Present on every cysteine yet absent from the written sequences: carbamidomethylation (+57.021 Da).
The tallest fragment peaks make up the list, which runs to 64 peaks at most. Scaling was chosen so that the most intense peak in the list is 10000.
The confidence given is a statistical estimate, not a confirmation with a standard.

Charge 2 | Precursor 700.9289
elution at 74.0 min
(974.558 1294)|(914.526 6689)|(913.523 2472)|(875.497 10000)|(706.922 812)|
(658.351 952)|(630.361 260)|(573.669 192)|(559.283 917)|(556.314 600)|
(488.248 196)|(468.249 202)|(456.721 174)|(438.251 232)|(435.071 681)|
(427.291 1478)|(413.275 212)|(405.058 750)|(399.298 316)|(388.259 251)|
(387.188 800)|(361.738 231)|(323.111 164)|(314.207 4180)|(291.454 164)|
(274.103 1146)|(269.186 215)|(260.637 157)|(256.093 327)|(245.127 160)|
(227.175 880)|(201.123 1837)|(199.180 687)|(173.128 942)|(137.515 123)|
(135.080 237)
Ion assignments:
ion	m/z
y4	388.259
y9	875.497
y9++	438.251
y10	974.558
b2	201.123
b3	314.207
b4	427.291
a2	173.128
a4	399.298
internal II-CO	199.180
internal II	227.175
internal PGYGL	488.248
internal PGYGLA	559.283
Potential peptides:
* SIIIVPGYGLAVAK: 90%
Modified residues: none | Chemical formula: C67H113N15O17 | Precursor error: -0.5 ppm | Bonds covered: 5 of 13 | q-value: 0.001

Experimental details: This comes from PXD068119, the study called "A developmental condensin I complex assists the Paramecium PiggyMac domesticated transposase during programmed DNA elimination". The sample under study is from Paramecium tetraurelia. Digestion enzyme: trypsin. Acquisition was done on timsTOF Pro 2.